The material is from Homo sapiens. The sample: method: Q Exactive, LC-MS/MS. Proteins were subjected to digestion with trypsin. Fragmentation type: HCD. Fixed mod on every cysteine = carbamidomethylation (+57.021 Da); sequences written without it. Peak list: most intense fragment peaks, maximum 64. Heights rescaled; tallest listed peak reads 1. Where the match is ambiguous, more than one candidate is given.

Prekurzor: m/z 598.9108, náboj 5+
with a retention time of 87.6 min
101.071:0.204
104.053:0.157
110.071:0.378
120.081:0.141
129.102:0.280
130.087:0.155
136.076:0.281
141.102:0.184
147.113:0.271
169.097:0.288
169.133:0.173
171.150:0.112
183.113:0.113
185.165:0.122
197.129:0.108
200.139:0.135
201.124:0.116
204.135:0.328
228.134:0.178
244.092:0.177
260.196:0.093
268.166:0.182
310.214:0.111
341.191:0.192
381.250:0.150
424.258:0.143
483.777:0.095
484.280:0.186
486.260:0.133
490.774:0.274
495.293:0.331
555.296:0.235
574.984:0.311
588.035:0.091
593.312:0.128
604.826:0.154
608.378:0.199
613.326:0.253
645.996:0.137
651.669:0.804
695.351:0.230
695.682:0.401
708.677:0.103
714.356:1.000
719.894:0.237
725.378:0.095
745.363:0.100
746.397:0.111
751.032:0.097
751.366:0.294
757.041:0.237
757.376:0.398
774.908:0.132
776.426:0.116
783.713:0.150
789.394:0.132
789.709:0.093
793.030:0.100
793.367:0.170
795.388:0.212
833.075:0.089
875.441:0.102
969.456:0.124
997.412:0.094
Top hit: APVLNLNQGMDN(deam)GRSTLVEARGQQVHGK
Match confidence: moderate, 70%
Close rivals: APVLNLN(deam)QGMDNGRSTLVEARGQQVHGK (very low, 15%); APVLNLNQ(deam)GMDNGRSTLVEARGQQVHGK (very low, 10%)
Protein's organism: Homo sapiens
Annotation for the leading candidate: y1+ +K 147.113 | y2+ +G 204.135 | y3+ +H 341.191 | y9++ 490.774 | y10++ +E 555.296 | y11++ +V 604.826 | y16+++ 574.984 | y17+++ +N(deam) 613.326 | y18+++ +D 651.669 | y19+++ +M 695.351 | y20+++ +G 714.356 | y21+++ +Q 757.041 | b2+ +AP 169.097 | b3+ +V 268.166 | b4+ +L 381.250 | b5+ +N 495.293 | b6+ +L 608.378 | y1-H2O+ 129.102 | y1-NH3+ 130.087 | y14-H2O++ 746.397 | a2+ 141.102 | internal PV-CO 169.133 | internal PV 197.129 | internal LN-CO 200.139 | internal LN 228.134 | internal PVL 310.214 | internal PVLN 424.258 | Q immonium 101.071 | M immonium 104.053 | H immonium 110.071 | y19+++ iso1 695.682 | y21+++ iso1 757.376